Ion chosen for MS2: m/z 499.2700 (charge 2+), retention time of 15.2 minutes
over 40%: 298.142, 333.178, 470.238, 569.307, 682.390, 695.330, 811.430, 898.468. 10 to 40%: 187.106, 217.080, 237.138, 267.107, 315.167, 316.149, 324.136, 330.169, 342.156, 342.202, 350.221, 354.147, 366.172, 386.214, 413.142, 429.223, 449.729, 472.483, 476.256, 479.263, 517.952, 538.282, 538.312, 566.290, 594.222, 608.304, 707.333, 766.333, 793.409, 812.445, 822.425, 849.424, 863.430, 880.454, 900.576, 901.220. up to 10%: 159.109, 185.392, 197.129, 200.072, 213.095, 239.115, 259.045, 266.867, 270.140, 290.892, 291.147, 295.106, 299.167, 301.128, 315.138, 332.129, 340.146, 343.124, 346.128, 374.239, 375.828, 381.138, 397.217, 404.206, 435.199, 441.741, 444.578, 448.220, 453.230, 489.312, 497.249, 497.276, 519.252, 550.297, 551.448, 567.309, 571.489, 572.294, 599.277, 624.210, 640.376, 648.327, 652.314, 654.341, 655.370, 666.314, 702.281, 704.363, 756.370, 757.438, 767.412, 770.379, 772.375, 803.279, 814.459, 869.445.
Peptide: VSEIVHEGK
P(correct): 99%
Other possibilities: none found
PTMs: none
Elemental formula: C43H72N12O15
Monoisotopic mass: 996.5240 Da
Backbone bonds with an ion: 6 of 8
Protein: Fatty acid-binding protein, liver (Fabp1, P02692)
Residues: 38-46
Neutral mass: 996.525 Da
Specificity: one end was not made by the enzyme
Matched peaks: 187.106 = b2, 217.080 = int. SE, 239.115 = int. HE-CO, 267.107 = int. HE, 298.142 = b3-H2O, 315.167 = y3-H2O, 316.149 = b3, 330.169 = int. SEI, 333.178 = y3, 342.202 = int. EIV, 350.221 = int. IVH, 397.217 = y7-H2O²⁺, 449.729 = y8²⁺, 470.238 = y4, 479.263 = int. EIVH, 569.307 = y5, 682.390 = y6, 793.409 = y7-H2O, 811.430 = y7, 880.454 = y8-H2O, 898.468 = y8

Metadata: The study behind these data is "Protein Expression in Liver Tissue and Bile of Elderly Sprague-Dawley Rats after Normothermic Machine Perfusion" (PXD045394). The biological source of the sample is Rattus norvegicus. Recorded for this sample: strain: Sprague-Dawley; material: liver tissue. The digesting enzyme was trypsin. Data were collected on impact II.